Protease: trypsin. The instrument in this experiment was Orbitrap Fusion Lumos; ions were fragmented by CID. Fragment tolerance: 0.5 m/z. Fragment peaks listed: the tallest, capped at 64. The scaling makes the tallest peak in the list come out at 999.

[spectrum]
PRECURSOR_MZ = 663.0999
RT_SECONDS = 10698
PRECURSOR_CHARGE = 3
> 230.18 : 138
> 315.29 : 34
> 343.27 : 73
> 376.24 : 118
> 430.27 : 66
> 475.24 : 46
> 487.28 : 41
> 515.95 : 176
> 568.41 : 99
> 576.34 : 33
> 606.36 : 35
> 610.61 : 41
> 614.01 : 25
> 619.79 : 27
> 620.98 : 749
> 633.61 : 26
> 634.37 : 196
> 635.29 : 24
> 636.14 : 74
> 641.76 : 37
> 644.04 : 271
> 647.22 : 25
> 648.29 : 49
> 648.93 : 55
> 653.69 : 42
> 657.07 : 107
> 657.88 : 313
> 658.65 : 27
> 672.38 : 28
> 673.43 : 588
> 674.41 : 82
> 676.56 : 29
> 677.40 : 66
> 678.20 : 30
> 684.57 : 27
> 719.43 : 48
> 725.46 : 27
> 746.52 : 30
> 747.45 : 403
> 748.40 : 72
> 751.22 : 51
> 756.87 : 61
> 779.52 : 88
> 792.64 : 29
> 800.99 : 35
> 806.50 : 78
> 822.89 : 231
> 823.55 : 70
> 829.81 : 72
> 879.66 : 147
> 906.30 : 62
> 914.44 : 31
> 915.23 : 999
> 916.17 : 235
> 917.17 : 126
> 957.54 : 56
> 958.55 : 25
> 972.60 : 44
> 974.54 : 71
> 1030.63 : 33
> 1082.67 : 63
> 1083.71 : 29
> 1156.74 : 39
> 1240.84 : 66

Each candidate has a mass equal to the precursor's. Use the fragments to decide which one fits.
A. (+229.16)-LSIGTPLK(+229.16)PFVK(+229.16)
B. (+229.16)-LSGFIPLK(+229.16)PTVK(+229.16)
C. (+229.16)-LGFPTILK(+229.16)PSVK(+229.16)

B: (+229.16)-LSGFIPLK(+229.16)PTVK(+229.16).

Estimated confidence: 0.99
Peak assignments: y_1 376.24, y_2 475.24, y_3 576.34, y_4 673.43, y_5 1030.63, y_5^2 515.95, y_7 1240.84, y_7^2 620.98, y_8^2 677.40, y_9^2 751.22, y_10^2 779.52, y_11^2 822.89, b_1 343.27, b_2 430.27, b_3 487.28, b_4 634.37, b_5 747.45, b_7 957.54, b_8^2 657.88, b_10^2 756.87, b_11^2 806.50, a_1 315.29, a_4 606.36, a_5 719.43, prec-H2O^3 657.07, b_4+i 635.29, y_4+i 674.41, b_5+i 748.40, b_7+i 958.55